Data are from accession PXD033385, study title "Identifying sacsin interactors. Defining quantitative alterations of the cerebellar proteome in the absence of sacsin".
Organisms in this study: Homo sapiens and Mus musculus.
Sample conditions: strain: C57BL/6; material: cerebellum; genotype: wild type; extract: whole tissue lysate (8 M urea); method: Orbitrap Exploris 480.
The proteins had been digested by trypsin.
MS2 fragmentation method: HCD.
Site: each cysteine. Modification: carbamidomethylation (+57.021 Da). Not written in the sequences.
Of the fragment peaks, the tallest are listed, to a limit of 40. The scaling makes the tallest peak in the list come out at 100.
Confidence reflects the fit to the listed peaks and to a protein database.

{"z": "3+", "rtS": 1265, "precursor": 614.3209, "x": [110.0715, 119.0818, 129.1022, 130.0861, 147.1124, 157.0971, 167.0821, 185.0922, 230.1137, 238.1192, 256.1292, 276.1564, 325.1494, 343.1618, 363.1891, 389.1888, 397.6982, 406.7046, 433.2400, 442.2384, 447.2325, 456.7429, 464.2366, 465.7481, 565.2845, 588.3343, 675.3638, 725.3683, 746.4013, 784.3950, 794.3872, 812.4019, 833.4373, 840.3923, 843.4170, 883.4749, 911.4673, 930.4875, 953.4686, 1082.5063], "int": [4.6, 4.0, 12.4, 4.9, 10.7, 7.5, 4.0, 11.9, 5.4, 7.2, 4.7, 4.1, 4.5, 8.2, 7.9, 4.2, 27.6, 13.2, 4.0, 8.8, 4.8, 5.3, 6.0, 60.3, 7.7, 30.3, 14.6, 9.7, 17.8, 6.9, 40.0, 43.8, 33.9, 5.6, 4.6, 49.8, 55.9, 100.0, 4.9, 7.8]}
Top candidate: TQGRGGPASVPSASPGTSVK (high)
Modified residues: none
Molecular formula: C76H129N25O28
Error: -1.6 ppm
Bond coverage: 9 of 19
Source protein: Cytoplasmic dynein 1 light intermediate chain 2 (Dync1li2, Q6PDL0)
Position in protein: 394-413
Annotated peaks: 147.1124 -> y1, 588.3343 -> y6, 675.3638 -> y7, 746.4013 -> y8, 833.4373 -> y9, 930.4875 -> y10, 465.7481 -> y10^2, 230.1137 -> b2, 725.3683 -> b8, 363.1891 -> b8^2, 812.4019 -> b9, 406.7046 -> b9^2, 911.4673 -> b10, 129.1022 -> y1-H2O, 130.0861 -> y1-NH3, 456.7429 -> y10-H2O^2, 794.3872 -> b9-H2O, 397.6982 -> b9-H2O^2, 447.2325 -> b10-H2O^2, 883.4749 -> a10, 157.0971 -> int(PS-CO), 167.0821 -> int(PS-H2O), 185.0922 -> int(PS), 238.1192 -> int(PAS-H2O), 256.1292 -> int(PAS), 343.1618 -> int(PSAS)